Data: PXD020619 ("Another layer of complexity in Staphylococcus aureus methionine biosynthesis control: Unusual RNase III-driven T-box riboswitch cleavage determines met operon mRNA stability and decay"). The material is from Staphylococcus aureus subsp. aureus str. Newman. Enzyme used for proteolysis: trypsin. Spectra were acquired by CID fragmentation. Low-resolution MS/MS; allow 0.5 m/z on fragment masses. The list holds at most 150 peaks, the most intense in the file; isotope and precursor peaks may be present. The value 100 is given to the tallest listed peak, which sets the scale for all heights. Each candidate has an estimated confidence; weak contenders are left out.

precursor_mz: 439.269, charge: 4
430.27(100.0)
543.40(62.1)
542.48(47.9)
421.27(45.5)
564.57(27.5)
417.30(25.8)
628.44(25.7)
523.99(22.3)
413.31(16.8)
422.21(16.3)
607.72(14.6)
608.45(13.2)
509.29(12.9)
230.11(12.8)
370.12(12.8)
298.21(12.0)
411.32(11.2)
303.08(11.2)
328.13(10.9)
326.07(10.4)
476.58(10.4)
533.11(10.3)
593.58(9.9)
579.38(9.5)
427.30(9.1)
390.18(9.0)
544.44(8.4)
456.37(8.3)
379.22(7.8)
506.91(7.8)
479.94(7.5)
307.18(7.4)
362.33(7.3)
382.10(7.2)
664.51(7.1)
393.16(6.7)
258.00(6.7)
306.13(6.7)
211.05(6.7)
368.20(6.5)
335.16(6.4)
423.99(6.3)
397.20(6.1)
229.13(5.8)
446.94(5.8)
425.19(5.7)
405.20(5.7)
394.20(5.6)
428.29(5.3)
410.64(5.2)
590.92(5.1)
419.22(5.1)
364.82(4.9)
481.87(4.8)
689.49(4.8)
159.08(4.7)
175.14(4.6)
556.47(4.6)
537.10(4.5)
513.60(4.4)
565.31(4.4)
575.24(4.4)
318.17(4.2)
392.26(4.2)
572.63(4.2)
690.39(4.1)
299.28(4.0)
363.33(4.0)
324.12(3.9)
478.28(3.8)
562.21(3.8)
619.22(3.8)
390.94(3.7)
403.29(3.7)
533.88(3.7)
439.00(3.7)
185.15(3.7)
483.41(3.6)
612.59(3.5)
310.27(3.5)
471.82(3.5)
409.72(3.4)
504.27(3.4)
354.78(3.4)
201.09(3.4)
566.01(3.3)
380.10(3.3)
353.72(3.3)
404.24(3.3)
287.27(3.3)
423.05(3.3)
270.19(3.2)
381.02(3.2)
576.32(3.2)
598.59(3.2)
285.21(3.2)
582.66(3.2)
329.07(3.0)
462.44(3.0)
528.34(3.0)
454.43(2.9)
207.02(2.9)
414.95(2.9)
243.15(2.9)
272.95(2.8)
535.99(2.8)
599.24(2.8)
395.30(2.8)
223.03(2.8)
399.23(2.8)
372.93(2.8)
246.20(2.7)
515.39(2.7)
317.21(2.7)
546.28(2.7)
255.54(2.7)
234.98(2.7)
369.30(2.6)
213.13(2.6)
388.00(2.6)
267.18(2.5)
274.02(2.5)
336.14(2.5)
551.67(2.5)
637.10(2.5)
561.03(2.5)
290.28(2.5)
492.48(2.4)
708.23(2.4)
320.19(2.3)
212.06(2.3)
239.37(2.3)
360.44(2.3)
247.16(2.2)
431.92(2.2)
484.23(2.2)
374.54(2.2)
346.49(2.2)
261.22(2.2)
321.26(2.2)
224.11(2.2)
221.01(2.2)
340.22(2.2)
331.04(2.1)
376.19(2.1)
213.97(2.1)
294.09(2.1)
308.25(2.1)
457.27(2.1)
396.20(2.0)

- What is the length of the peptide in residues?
  The peptide has 16 residues.

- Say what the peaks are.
    370.12 y3+ +ANR(+10.01)
  542.48 b5+
  411.32 b8-H2O++
  413.31 a4+ or b12+++

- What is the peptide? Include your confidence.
  AK(+8.01)K(+8.01)PTALIILDGFANR(+10.01) (0.90)

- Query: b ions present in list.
  b5.

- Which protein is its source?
  2,3-bisphosphoglycerate-independent phosphoglycerate mutase (gpmI, P64269), residues 2 to 17.